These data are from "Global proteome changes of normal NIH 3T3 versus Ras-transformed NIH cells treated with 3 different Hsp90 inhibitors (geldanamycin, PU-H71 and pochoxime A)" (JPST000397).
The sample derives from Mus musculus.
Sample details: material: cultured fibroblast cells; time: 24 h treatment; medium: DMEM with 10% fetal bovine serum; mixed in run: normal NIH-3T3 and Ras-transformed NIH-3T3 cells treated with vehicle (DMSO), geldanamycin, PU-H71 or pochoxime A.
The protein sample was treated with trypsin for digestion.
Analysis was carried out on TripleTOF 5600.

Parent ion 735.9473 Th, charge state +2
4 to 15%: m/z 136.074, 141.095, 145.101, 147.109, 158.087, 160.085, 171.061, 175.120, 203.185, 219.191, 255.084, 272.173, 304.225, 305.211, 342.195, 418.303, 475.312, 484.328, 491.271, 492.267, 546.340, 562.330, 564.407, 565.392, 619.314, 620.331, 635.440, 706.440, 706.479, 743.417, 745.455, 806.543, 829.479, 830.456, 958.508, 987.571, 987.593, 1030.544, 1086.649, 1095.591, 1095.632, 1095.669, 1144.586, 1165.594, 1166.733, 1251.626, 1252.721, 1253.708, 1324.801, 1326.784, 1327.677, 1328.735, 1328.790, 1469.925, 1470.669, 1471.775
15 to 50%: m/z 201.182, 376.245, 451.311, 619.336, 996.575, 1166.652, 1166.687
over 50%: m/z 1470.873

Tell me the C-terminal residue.
Arginine, i.e. R.

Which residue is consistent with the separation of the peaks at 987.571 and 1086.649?
The gap amounts to 99.078; the matching residue is valine (V) at residue mass 99.068.

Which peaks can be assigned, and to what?
175.120 y1
272.173 y2
484.328 y4
996.575 y9
1095.669 y10
376.245 b1
475.312 b2
745.455 b5
987.571 b7
1086.649 b8
305.211 whole tag

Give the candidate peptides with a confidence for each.
[+304.2054]-AVAQALEVIPR (0.99)

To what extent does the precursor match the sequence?
A theoretical m/z of 735.9509 puts the error at -4.9 ppm.

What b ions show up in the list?
b1, b2, b5, b7 and b8.